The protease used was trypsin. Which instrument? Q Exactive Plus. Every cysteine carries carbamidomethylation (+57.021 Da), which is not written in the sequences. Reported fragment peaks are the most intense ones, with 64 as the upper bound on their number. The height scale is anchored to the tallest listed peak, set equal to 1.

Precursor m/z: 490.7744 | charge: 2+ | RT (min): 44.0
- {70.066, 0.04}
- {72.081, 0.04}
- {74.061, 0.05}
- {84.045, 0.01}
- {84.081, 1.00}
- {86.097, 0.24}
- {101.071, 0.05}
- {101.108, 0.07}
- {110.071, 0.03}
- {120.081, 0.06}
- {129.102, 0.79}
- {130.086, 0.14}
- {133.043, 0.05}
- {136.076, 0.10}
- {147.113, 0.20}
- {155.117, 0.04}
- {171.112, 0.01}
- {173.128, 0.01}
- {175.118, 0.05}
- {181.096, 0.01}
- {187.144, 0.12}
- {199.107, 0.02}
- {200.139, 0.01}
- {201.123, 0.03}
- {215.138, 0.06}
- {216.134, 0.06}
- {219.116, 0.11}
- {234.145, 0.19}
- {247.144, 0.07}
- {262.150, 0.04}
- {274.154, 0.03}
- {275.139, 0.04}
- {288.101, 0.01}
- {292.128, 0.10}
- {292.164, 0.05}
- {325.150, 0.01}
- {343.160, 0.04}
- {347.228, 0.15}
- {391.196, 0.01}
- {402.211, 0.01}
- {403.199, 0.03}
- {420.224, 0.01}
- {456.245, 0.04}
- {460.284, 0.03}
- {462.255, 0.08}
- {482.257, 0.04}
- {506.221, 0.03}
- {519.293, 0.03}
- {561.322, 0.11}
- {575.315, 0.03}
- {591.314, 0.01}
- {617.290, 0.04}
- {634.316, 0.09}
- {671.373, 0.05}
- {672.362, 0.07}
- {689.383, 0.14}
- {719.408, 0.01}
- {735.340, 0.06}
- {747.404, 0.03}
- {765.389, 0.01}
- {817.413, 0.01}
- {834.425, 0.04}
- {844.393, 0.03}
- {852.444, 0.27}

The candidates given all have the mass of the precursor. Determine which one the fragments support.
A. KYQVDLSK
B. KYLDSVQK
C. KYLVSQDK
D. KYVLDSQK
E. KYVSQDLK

Option A: KYQVDLSK.

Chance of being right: 99%
Peaks accounted for: 72.081 [imm V], 84.045 [imm Q-NH3], 84.081 [imm K-NH3], 86.097 [imm L/I], 101.071 [imm Q], 101.108 [a1], 129.102 [y1-H2O], 130.086 [y1-NH3], 136.076 [imm Y], 147.113 [y1], 173.128 [internal LS-CO], 201.123 [internal LS], 216.134 [y2-H2O], 234.145 [y2], 274.154 [b2-H2O], 275.139 [b2-NH3], 292.128 [internal YQ], 292.164 [b2], 343.160 [internal QVD], 347.228 [y3], 391.196 [internal YQV], 402.211 [b3-H2O], 403.199 [b3-NH3], 420.224 [b3], 456.245 [internal QVDL], 462.255 [y4], 482.257 [precursor-NH3²⁺], 506.221 [internal YQVD], 519.293 [b4], 561.322 [y5], 617.290 [b5-NH3], 634.316 [b5], 671.373 [y6-H2O], 672.362 [y6-NH3], 689.383 [y6], 719.408 [a6], 747.404 [b6], 817.413 [b7-NH3], 834.425 [b7], 852.444 [y7]